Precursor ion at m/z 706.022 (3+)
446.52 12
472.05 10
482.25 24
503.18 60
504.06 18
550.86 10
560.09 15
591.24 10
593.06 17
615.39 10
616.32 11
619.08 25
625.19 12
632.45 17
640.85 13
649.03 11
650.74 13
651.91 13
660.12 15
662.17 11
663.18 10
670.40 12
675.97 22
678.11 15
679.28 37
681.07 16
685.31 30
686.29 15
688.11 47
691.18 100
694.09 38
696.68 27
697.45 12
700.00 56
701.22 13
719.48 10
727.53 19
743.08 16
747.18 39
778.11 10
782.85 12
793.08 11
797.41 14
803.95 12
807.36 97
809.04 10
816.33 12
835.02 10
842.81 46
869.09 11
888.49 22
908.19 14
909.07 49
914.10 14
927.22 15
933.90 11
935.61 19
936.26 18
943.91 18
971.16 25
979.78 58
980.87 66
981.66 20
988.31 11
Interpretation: no confident match
Observed mass: 2115.044 Da

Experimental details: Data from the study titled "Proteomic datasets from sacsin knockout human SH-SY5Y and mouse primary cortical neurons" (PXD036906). Sample from Mus musculus. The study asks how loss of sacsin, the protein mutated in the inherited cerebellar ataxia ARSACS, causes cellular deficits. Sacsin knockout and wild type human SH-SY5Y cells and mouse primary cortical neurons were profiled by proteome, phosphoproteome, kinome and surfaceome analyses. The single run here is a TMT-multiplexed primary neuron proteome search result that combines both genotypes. Proteolysis: trypsin. Which fragmentation method? CID. Fragment tolerance: 0.5 m/z.